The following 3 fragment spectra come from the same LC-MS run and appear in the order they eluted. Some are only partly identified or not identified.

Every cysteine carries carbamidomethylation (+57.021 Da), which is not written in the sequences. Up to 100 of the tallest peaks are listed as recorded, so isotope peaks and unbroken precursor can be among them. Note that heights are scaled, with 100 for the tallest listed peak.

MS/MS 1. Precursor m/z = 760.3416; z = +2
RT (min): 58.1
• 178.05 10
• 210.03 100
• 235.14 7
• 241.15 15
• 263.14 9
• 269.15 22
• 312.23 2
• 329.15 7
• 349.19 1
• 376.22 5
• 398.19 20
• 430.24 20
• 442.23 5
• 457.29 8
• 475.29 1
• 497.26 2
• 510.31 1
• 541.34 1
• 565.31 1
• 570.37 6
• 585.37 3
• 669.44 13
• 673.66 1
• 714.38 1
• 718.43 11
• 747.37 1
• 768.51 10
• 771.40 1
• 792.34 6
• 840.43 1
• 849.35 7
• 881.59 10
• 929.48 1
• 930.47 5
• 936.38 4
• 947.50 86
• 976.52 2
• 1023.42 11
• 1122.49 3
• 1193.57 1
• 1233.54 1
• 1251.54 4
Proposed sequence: [+26.0157]-IEEVSSGPGCEAMK
Certainty: 85%
Labelled peaks: 269.15 = b2, 398.19 = b3, 241.15 = a2, 1023.42 = y10, 329.15 = SSGP internal, 849.35 = y8, 792.34 = y7, 936.38 = y9, 1251.54 = y12, 1122.49 = y11, 497.26 = b4, 349.19 = y3

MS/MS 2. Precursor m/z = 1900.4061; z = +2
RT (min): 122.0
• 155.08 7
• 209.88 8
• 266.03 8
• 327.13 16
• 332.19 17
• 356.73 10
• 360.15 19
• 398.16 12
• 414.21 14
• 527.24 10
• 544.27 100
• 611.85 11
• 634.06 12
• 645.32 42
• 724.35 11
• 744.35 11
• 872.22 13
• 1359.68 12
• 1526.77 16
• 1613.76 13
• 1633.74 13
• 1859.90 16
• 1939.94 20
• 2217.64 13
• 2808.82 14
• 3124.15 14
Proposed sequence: YFKPGMPFDVSVYITNPDNSPASGVEIEVTPDNAK isolated at M+1
Certainty: 45%
Not ruled out: YFKPGMPFDVSVYITNPDN[+0.9840]SPASGVEIEVTPDNAK (prob. 10%)
Labelled peaks for the first candidate: 544.27 = y5, 645.32 = y6, 360.15 = PFD internal, 332.19 = y3, 327.13 = NPD internal, 1526.77 = y15, 1859.90 = b16, 414.21 = KPGM internal, 398.16 = PDNA internal, 724.35 = b6, 527.24 = y5-NH3, 155.08 = PG internal

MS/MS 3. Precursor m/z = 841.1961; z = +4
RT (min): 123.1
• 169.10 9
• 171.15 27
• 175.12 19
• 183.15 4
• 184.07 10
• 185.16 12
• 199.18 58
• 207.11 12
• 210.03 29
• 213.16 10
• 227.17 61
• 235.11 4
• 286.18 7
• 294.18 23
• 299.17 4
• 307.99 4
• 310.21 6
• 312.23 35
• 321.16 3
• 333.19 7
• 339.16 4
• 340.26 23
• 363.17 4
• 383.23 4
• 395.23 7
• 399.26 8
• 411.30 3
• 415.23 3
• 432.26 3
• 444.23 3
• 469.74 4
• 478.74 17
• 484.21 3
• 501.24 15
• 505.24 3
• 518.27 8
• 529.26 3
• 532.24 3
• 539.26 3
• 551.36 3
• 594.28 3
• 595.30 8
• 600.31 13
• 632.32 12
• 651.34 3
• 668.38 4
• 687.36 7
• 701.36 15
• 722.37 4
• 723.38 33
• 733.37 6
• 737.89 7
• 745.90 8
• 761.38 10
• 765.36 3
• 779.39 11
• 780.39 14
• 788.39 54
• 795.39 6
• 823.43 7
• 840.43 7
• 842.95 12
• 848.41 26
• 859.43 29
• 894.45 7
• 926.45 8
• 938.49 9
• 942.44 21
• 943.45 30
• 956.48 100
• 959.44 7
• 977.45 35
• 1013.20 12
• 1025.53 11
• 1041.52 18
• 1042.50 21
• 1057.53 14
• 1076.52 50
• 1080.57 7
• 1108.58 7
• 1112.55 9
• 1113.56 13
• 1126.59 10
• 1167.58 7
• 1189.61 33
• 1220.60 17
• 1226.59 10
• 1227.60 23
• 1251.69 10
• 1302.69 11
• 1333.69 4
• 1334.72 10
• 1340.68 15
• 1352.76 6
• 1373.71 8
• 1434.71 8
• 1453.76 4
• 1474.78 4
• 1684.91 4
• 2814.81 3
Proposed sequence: VVLVSFQSGYIFIQTDKTIYTPASTVYYR isolated at M+2
Certainty: 98%
Labelled peaks: 956.48 = y8, 788.39 = y6, 312.23 = b3, 859.43 = y7, 171.15 = a2, 175.12 = y1, 1220.60 = y10, 478.74 = y8++, 501.24 = y3, 701.36 = y5, 1057.53 = y9, 600.31 = y4, 1434.71 = y12, 399.26 = VLVS internal, 1080.57 = b10, 469.74 = y8-H2O++, 1333.69 = y11, 363.17 = SFQ internal, 411.30 = b4, 529.26 = y9++, 321.16 = y2-NH3, 484.21 = y3-NH3

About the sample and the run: The sample comes from Salmo salar. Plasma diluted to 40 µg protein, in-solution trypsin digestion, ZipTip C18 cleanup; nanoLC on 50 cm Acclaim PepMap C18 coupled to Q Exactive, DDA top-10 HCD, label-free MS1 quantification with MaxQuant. Conditions of this sample: material: blood plasma. Proteins were subjected to digestion with trypsin. Instrument of acquisition: Q Exactive.